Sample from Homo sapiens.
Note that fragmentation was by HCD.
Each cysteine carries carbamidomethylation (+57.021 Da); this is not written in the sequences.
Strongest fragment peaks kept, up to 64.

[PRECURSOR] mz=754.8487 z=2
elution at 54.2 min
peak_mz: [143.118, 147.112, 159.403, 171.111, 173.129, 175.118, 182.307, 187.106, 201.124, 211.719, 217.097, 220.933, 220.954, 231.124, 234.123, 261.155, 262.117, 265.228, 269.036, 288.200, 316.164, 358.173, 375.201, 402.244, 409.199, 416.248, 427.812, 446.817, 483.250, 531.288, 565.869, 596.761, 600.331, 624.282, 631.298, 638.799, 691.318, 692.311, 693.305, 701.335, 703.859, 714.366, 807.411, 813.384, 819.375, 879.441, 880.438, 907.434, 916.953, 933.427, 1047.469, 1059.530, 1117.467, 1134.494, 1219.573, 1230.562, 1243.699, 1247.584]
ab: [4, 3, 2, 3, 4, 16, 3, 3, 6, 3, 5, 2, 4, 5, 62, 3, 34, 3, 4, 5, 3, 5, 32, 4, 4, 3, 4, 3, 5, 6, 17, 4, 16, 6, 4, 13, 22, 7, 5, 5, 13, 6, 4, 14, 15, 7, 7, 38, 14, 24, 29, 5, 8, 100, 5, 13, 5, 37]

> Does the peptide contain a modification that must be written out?
No, none.

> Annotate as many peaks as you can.
173.129 [int(LS-CO)], 175.118 [y1], 201.124 [int(LS)], 234.123 [a2], 262.117 [b2], 288.200 [y2], 358.173 [b3-NH3], 375.201 [b3], 402.244 [y3], 531.288 [y4], 624.282 [y10++], 691.318 [y5], 819.375 [y6], 933.427 [y7], 1047.469 [y8], 1117.467 [y9-NH3], 1134.494 [y9], 1230.562 [y10-NH3], 1247.584 [y10]

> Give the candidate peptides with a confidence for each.
NFLSNNQCENIR
Est. probability: 99%
Competing matches: none close

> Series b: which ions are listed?
b2 and b3.

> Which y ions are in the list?
y1, y2, y3, y4, y5, y6, y7, y8, y9 and y10.